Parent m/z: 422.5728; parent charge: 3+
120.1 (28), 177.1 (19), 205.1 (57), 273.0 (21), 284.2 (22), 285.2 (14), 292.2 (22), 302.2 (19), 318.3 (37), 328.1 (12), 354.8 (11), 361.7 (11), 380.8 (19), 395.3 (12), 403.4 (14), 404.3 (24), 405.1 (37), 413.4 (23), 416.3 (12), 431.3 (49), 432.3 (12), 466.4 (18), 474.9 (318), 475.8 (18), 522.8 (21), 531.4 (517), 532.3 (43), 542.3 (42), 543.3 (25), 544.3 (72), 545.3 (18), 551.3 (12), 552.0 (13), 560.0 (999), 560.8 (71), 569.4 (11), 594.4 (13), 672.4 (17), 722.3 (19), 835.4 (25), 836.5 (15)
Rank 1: FGIIYQLFHK
Confidence: 0.99
Lower-ranked matches: none
Molecular formula: C64H92N14O13
Calculated monoisotopic mass: 1264.6968 Da
Mass error: -0.2 ppm
Share of listed intensity explained: 76%
Bonds covered: 6 of 9
Fragment assignments:
| m/z | ion |
|---|---|
| 284.2 | y2+ |
| 544.3 | y4+ |
| 672.4 | y5+ |
| 474.9 | y7++ |
| 531.4 | y8++ |
| 560.0 | y9++ |
| 205.1 | b2+ |
| 318.3 | b3+ |
| 594.4 | b5+ |
| 722.3 | b6+ |
| 545.3 | y4+ 13C |

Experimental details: The sample was prepared from Magallana gigas. The digesting enzyme was trypsin. Expect fragment mass errors of up to 0.5 m/z.